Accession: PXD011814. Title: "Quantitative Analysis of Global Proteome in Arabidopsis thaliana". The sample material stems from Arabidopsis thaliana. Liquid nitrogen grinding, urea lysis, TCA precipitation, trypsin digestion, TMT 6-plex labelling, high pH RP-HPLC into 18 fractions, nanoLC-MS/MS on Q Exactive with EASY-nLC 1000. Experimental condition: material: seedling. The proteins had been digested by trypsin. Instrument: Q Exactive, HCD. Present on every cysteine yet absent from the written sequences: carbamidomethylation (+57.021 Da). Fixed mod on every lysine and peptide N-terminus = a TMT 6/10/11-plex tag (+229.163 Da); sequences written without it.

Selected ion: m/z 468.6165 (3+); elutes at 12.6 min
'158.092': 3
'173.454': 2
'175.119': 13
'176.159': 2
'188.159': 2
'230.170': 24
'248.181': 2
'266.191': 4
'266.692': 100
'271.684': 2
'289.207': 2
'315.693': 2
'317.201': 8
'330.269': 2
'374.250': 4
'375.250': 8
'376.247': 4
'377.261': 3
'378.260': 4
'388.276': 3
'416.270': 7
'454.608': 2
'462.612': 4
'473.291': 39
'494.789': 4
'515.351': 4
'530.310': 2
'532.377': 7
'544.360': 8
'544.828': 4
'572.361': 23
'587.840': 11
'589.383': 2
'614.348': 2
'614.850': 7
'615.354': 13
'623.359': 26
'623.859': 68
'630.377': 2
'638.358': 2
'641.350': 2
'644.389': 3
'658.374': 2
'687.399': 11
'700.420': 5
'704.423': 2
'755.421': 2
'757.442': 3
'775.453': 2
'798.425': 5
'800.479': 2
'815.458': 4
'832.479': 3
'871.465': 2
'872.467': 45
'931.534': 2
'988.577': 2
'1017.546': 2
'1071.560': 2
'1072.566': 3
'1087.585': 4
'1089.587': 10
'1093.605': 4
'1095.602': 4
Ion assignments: 175.119 [y(1) +R], 532.377 [y(2) +K], 266.692 [y(2)(2+)], 704.423 [y(4) +GD], 832.479 [y(5) +Q], 988.577 [y(7) +GV], 494.789 [y(7)(2+)], 317.201 [b(1) +S], 416.270 [b(2) +V], 473.291 [b(3) +G], 572.361 [b(4) +V], 700.420 [b(5) +Q], 757.442 [b(6) +G], 872.467 [b(7) +D], 158.092 [y(1)-NH3], 515.351 [y(2)-NH3], 630.377 [y(3)-NH3], 315.693 [y(3)-NH3(2+)], 687.399 [y(4)-NH3], 815.458 [y(5)-NH3], 289.207 [a(1)], 388.276 [a(2)], 462.612 [p-H2O(3+)], 530.310 [internal-GDK], 658.374 [internal-QGDK], 230.170 [tag ion]
Putative peptide: SVGVQGDKR
Est. probability: 99%
Modified residues: only the fixed ones | Molecular formula: C54[13C]8H108N16[15N]2O18 | Monoisotopic mass: 1402.8298 Da | Cleavages seen: 8 of 8 | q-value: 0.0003 | Order not shown by the fragments: none